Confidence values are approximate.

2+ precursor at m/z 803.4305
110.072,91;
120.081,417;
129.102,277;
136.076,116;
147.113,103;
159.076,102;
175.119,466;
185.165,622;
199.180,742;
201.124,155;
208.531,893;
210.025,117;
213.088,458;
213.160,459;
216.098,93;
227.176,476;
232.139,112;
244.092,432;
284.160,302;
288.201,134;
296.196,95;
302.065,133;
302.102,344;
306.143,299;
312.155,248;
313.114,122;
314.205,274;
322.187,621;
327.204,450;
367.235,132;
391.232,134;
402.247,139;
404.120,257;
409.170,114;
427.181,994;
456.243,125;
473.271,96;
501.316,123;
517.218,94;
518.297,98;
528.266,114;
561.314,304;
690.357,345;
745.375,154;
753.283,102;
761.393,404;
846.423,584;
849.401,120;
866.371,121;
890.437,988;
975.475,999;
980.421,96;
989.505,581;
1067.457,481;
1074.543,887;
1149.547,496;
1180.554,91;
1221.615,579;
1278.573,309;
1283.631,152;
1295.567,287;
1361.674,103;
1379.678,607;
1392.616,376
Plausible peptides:
- ILSAFVETEDVQVR 99%
PTMs: none
Formula: C71H116N18O24
Theoretical neutral mass: 1604.8410 Da
Cleavages seen: 10 of 13
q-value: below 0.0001
Neutral mass: 1604.846 Da
Order taken from the database: E9-D10, Q12-V13
Fragment annotation:
  175.119 y1
  402.247 y3
  501.316 y4
  745.375 y6
  846.423 y7
  975.475 y8
  1074.543 y9
  1221.615 y10
  1379.678 y12
  227.176 b2
  314.205 b3
  1361.674 y12-H2O
  296.196 b3-H2O
  367.235 b4-H2O
  199.180 a2
  306.143 int(SAF)
  327.204 int(VQV)
  120.081 F immonium

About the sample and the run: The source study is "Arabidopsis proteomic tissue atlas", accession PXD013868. Sample: Arabidopsis thaliana. Recorded for this sample: strain: Columbia-0; genotype: wild type. Enzyme: trypsin. MS2 spectra: HCD, acquired on Q Exactive HF.